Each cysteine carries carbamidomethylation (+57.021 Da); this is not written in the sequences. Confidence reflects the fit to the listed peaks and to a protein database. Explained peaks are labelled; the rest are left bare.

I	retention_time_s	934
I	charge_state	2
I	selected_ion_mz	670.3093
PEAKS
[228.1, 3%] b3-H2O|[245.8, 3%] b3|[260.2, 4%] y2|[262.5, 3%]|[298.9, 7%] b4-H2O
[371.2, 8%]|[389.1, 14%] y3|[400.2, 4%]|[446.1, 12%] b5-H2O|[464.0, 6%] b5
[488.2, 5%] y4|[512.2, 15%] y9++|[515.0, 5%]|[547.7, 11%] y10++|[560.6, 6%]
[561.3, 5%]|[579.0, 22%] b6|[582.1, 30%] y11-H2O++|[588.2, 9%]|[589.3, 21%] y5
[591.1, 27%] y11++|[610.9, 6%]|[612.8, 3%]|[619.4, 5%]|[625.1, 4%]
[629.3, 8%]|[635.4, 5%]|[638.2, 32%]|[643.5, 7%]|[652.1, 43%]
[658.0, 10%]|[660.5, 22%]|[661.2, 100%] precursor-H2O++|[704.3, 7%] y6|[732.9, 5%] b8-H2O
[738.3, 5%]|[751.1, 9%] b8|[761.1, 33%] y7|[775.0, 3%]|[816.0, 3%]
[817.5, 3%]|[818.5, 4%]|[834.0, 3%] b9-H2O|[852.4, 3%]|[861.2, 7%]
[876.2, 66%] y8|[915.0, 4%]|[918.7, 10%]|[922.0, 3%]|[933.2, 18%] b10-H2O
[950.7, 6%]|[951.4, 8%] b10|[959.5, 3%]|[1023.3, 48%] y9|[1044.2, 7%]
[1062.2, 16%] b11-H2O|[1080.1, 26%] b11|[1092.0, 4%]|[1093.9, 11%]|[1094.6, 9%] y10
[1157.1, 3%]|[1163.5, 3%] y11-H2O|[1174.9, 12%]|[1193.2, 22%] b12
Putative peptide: TGSAM(+15.99)DGDTVELK
Confidence: secure
PTMs: oxidation on M5 | Monoisotopic mass: 1338.5973 Da | Precursor error: +5.0 ppm | Intensity explained: 67% | Taxon: Trichococcus patagoniensis | Stretches of unproven order: T1-G2

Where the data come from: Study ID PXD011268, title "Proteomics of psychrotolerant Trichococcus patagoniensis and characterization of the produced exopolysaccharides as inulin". Sample species: Trichococcus patagoniensis. Protease: trypsin. The spectra come from LTQ Orbitrap, and fragmentation was by CID. Low-resolution MS/MS; allow 0.5 m/z on fragment masses.